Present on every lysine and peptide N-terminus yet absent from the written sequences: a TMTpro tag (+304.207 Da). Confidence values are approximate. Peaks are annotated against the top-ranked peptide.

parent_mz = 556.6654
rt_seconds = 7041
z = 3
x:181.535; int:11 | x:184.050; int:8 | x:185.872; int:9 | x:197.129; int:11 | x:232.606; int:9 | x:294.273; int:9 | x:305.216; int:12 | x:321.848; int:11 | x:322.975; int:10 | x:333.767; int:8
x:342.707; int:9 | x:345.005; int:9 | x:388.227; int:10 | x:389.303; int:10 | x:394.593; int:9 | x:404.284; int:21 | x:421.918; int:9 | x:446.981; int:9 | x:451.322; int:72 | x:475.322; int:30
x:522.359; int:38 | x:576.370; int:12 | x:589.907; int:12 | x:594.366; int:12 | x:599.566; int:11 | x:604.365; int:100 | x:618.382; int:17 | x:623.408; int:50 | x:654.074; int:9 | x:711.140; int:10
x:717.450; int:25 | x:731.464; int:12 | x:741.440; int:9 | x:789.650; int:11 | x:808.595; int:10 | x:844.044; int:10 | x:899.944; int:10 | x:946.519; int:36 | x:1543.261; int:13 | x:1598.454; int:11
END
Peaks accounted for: y(1)+ +K 451.322, y(2)+ +A 522.359, y(3)+ +T 623.408, b(1)+ +V 404.284, b(2)+ +A 475.322, b(3)+ +E 604.365, b(4)+ +L 717.450, b(6)+ +ND 946.519, a(3)+ 576.370, cleaved tag 305.216
Putative IDs:
1. VAELNDVTAK (99%)
Mods: only the fixed ones; Chemical formula: C61[13C]14H128N14[15N]4O23; Calculated monoisotopic mass: 1666.9751 Da; Precursor error: -0.4 ppm; Intensity explained: 56%; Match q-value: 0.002; Taxon: Mus musculus; Residues the ladder does not order: N5-D6

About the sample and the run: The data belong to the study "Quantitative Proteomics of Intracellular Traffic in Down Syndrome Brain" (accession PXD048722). Origin (species): Mus musculus. Recorded for this sample: strain: Ts65Dn x B6C3F1 offspring; material: cerebral cortex synaptic fraction; extract: Triton-insoluble synaptic fraction. enzyme=trypsin. Instrument | Orbitrap Fusion.